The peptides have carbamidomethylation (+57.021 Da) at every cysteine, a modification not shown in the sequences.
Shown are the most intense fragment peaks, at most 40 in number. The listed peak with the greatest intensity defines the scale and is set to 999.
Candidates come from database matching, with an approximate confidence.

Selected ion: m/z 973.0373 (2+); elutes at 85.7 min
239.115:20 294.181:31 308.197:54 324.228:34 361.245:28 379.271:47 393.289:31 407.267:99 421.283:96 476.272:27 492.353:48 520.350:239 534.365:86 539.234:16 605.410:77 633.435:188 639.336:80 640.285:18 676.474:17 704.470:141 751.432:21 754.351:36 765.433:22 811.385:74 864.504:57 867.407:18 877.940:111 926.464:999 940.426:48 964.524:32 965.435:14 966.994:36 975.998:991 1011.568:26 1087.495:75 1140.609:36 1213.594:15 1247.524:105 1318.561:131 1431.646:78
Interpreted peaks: {"751.432": "y6", "864.504": "y7 +L", "239.115": "b2 +TH", "539.234": "b4 +WN", "640.285": "b5 +T", "867.407": "b7 +NI", "639.336": "b11-H2O^2", "964.524": "precursor-NH3^2"}
Candidate: THWNTNIITLTYNLLK
Estimated probability: 90%
Could also be: none found
Elemental formula: C90H141N23O25
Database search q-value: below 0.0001
Precursor neutral mass: 1944.060 Da
Order taken from the database: T1-H2, W3-N4, N6-I7, I8-T9, T11-K16

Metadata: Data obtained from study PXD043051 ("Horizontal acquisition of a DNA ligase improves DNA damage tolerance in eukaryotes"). The sample was obtained from Adineta vaga. Conditions of this sample: material: whole animal soluble protein extract. Protease used: trypsin. Instrument of acquisition: timsTOF Pro.